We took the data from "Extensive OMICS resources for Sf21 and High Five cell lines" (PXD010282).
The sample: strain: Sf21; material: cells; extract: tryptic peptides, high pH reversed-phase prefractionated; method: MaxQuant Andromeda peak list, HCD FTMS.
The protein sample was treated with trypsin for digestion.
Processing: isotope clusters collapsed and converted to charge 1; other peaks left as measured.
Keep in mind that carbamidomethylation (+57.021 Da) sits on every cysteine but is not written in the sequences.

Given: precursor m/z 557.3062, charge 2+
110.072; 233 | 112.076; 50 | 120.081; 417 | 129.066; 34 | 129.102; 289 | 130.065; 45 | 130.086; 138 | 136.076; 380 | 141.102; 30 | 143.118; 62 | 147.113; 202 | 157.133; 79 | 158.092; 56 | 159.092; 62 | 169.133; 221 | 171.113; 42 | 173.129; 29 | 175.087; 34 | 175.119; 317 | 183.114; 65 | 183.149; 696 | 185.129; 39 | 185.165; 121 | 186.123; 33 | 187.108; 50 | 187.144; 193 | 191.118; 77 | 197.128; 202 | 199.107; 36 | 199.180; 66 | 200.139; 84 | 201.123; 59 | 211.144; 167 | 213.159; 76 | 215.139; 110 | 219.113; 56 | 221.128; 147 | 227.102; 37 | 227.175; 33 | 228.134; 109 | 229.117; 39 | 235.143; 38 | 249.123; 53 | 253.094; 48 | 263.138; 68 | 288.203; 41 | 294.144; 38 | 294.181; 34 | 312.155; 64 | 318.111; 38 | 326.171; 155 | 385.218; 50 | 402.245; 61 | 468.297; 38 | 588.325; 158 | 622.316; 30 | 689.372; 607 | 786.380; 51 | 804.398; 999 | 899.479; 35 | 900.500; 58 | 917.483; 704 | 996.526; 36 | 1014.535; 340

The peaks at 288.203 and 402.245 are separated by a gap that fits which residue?
It works out to 114.042, which fits asparagine (N) (residue mass 114.043).

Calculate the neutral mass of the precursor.
1112.598 Da, from (m/z − 1.00728) × 2.

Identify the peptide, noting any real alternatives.
VPLDTWNIR
Confidence: confident, 99%

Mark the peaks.
y(6)+ = 804.398; y(7)+ = 917.483; int PL-CO = 183.149; y(5)+ = 689.372; y(8)+ = 1014.535; y(1)+ = 175.119; a(2)+ = 169.133; b(2)+ = 197.128; int PL = 211.144; y(4)+ = 588.325; int PLD = 326.171; int NI = 228.134; int NI-CO = 200.139; imm W = 159.092; y(3)+ = 402.245; int LD-CO = 201.123; y(1)-NH3+ = 158.092; y(3)-NH3+ = 385.218; y(2)+ = 288.203; int LD = 229.117; y(8)-H2O+ = 996.526; y(7)-H2O+ = 899.479

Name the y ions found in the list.
y1, y2, y3, y4, y5, y6, y7 and y8.

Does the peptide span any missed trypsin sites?
Count: 0.

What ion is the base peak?
For m/z 804.398, the assignment is y(6)+: the last 6 residues (DTWNIR), charge 1+.

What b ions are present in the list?
b2.